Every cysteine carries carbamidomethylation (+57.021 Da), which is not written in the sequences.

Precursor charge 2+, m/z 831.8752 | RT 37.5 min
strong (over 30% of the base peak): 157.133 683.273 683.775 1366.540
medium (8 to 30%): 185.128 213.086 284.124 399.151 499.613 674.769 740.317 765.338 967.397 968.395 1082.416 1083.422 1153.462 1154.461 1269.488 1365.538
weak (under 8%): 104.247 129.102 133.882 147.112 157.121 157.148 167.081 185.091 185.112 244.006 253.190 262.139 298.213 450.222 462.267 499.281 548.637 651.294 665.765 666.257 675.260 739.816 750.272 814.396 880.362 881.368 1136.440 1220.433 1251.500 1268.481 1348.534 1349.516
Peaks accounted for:
147.11,y1 +K
262.14,y2 +D
450.22,y4 +ST
651.29,y6 +SN
765.34,y7 +N
880.36,y8 +D
967.40,y9 +S
1082.42,y10 +D
1153.46,y11 +A
1268.48,y12 +D
1365.54,y13 +P
683.27,y13^2+
739.82,y14^2+ +L
185.13,b2 +AL
298.21,b3 +L
129.10,y1-H2O
1136.44,y11-NH3
157.13,a2
284.12,int. PDA
399.15,int. PDAD
Suggested sequence: ALLPDADSDNSNSTDK
Confidence: 0.99
Other candidates: none close
Monoisotopic mass: 1661.7380 Da
Error: -1.3 ppm
Explained intensity: 38%
Backbone bonds with an ion: 12 of 15
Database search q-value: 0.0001

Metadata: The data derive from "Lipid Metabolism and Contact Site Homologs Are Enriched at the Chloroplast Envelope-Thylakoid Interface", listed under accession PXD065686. The sample derives from Lathyrus oleraceus. Experimental condition: material: chloroplast membrane fraction; extract: sucrose gradient membrane fraction, in-gel tryptic digest. Digestion of the proteins employed trypsin. The mass spectrometer used for acquisition was Orbitrap Eclipse.